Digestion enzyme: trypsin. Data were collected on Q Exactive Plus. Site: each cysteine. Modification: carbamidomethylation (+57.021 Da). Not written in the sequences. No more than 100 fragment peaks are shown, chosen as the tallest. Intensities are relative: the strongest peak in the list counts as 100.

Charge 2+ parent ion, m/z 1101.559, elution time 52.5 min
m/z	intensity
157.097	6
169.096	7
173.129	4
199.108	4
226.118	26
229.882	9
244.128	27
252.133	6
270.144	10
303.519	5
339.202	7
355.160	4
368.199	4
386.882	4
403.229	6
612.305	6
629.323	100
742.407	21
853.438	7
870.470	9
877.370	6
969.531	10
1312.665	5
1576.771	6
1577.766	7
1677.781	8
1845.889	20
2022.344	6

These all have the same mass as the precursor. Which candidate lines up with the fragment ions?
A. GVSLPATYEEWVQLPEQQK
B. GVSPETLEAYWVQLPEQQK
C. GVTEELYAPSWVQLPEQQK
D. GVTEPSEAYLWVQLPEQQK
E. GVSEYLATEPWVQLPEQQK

Answer: A, GVSLPATYEEWVQLPEQQK.

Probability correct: 99%
Fragment ions: 157.097 b2; 169.096 PA internal; 226.118 b3-H2O; 244.128 b3; 252.133 PAT-H2O internal; 270.144 PAT internal; 339.202 b4-H2O; 355.160 PEQ internal; 403.229 y3; 612.305 y5-NH3; 629.323 y5; 742.407 y6; 853.438 y7-NH3; 870.470 y7; 969.531 y8; 1576.771 y12; 1577.766 y12 13C; 1845.889 y15